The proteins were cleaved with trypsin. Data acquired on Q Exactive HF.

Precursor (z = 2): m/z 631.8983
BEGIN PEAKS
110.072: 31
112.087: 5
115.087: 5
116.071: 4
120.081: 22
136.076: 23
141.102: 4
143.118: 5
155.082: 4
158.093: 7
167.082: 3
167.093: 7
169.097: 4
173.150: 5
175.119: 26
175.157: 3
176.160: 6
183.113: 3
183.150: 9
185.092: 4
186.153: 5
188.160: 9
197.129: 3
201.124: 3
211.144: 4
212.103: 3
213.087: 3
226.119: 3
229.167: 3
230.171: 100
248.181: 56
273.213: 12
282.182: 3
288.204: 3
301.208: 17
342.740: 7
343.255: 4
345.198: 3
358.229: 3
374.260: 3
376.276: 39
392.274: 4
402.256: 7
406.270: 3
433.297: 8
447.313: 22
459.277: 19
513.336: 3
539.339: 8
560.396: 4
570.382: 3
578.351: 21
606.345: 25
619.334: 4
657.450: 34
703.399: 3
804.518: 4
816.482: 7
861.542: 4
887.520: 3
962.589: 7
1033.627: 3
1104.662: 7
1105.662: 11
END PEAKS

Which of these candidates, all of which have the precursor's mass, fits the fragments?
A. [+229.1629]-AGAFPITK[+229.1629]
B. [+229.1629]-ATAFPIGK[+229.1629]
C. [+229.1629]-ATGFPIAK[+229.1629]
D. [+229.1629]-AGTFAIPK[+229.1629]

Answer: C

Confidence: firm
Peak annotations: 120.081 is immonium F; 230.171 is intact tag; 273.213 is a1; 282.182 is PIA internal; 301.208 is b1; 374.260 is a2; 376.276 is y1; 402.256 is b2; 447.313 is y2; 459.277 is b3; 560.396 is y3; 578.351 is a4; 606.345 is b4; 657.450 is y4; 703.399 is b5; 804.518 is y5; 816.482 is b6; 861.542 is y6; 887.520 is b7; 962.589 is y7